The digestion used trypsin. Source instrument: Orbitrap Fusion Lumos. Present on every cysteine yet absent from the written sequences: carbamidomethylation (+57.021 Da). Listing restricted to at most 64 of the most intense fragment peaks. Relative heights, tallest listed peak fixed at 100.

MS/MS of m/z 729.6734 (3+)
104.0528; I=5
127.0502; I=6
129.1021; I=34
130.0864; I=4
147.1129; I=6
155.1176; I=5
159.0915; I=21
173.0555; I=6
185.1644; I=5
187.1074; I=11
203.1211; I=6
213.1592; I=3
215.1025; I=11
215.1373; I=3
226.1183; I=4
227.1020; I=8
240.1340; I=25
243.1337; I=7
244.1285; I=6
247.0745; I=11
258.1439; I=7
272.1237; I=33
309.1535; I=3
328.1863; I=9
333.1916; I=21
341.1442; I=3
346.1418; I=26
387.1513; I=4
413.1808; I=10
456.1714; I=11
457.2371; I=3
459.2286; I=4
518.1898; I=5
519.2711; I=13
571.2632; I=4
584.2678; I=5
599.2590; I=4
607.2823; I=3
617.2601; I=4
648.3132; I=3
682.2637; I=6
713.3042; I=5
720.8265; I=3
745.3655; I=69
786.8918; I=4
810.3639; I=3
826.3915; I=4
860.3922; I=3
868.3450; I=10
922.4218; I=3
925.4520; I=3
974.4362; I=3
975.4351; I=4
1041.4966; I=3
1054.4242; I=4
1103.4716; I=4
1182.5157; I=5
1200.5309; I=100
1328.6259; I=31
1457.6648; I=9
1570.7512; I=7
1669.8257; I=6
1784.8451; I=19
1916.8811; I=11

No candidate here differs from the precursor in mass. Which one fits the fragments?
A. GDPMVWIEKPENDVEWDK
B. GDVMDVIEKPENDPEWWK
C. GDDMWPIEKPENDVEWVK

Answer: B

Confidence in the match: 0.99
Fragment assignments:
104.0528: immonium M
129.1021: y1-H2O
130.0864: y1-NH3
147.1129: y1
159.0915: immonium W
173.0555: b2
185.1644: VI-CO internal
187.1074: DV-CO internal
213.1592: VI internal
215.1025: DV internal
215.1373: IE-CO internal
227.1020: PE internal
240.1340: EK-H2O internal
243.1337: IE internal
244.1285: a3
247.0745: MD internal
258.1439: EK internal
272.1237: b3
328.1863: DVI internal
333.1916: y2
341.1442: PEN internal
346.1418: DVM internal
413.1808: PEW internal
456.1714: PEND internal
459.2286: MDVI internal
518.1898: b5
519.2711: y3
599.2590: PEWW internal
617.2601: b6
648.3132: y4
682.2637: PENDPE internal
720.8265: y11-NH3^2+
745.3655: y5
860.3922: y6
974.4362: y7
1103.4716: y8
1182.5157: y9-H2O
1200.5309: y9
1328.6259: y10
1457.6648: y11
1570.7512: y12
1669.8257: y13
1784.8451: y14